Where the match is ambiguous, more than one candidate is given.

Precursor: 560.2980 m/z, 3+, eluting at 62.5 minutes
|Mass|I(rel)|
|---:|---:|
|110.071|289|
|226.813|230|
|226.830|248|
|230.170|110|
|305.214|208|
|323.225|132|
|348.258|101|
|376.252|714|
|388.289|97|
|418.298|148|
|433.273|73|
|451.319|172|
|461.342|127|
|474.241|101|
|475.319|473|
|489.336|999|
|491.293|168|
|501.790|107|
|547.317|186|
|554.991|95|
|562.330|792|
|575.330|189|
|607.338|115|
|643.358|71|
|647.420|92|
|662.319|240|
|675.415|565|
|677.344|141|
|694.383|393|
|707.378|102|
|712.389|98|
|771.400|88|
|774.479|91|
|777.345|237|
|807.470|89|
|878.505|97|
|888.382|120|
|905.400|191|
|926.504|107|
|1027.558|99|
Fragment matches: 474.241 = y4; 662.319 = y6 +TS; 777.345 = y7 +D; 905.400 = y8 +Q; 491.293 = b1 +(tmtpro)-W; 562.330 = b2 +A; 675.415 = b3 +I; 774.479 = b4 +V; 888.382 = y8-NH3; 647.420 = a3; 305.214 = whole tag
Interpretation: (tmtpro)-WAIVQDTSANNR 0.99
Chemical formula: C66[13C]7H116N20[15N]2O23
Monoisotopic mass: 1677.8759 Da
Mass error: -2.2 ppm
Matched intensity: 32%
Organism: Bdellovibrio bacteriovorus
Precursor neutral mass: 1677.872 Da
Order taken from the database: T7-S8, A9-R12

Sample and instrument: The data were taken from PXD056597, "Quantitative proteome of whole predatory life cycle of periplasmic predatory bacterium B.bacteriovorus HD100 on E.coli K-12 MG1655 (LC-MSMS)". This sample is of Bdellovibrio bacteriovorus HD100 origin. Sample details: strain: HD100 and K-12 MG1655; material: cell pellet; genotype: wild type; medium: Ca/HEPES buffer. enzyme=trypsin. Run on Orbitrap Fusion Lumos.